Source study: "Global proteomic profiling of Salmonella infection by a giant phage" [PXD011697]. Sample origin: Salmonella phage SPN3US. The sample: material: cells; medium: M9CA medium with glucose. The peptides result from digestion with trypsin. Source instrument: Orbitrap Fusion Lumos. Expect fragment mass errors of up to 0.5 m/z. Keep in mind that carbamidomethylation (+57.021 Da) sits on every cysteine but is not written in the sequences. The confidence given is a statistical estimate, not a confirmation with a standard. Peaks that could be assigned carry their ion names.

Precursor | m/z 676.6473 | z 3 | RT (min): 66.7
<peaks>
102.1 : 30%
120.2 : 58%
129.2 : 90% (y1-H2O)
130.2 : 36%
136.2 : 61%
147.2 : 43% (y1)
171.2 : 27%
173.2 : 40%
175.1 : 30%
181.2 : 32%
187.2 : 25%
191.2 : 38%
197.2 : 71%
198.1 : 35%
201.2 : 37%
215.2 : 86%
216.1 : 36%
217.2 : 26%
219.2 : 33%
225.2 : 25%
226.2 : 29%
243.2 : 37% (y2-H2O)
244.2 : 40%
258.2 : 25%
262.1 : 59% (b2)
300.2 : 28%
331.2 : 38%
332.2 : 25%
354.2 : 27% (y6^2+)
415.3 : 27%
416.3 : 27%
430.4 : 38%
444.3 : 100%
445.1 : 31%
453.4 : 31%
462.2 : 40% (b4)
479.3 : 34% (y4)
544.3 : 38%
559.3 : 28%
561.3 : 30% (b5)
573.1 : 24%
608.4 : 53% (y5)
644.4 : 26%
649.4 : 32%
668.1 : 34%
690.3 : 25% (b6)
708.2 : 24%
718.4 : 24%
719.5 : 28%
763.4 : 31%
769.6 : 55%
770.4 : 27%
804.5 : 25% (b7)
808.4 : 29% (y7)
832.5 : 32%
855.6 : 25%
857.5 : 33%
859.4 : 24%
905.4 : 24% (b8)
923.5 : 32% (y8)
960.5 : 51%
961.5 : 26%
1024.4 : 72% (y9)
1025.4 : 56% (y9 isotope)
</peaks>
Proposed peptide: NM[Oxidation]SIVENTVTDTVEM[Oxidation]ANK [confident, 99%]
Modified residues: oxidation on M2 and oxidation on M15; Chemical formula: C81H138N22O34S2; Calculated monoisotopic mass: 2026.9187 Da; Error: +0.7 ppm; Cleavages seen: 13 of 17; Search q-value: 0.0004